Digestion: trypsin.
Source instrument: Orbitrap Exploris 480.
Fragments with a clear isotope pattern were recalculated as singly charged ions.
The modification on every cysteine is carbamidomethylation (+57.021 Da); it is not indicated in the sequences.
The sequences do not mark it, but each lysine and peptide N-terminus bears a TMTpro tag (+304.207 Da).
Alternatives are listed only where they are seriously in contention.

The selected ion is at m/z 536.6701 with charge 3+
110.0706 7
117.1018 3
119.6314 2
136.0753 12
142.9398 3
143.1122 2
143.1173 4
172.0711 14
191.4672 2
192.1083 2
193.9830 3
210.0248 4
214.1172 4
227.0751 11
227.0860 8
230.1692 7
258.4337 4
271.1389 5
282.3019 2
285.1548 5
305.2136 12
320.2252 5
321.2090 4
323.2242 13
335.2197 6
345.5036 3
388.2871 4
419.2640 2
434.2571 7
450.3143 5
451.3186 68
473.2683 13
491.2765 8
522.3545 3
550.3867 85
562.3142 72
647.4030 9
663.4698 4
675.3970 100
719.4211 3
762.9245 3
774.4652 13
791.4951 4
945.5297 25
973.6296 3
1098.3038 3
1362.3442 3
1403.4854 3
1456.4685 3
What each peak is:
451.3186,y1 +K
550.3867,y2 +V
663.4698,y3 +I
434.2571,b1 +E
491.2765,b2 +G
562.3142,b3 +A
675.3970,b4 +I
774.4652,b5 +V
945.5297,b7 +NG
473.2683,b2-H2O
647.4030,a4
172.0711,internal-NG
214.1172,internal-VN
271.1389,internal-VNG
285.1548,internal-NGI
305.2136,whole tag
Leading candidate: EGAIVNGIVK
Posterior probability: 99%
Elemental formula: C60[13C]14H128N14[15N]4O20 | Mass error: -1.2 ppm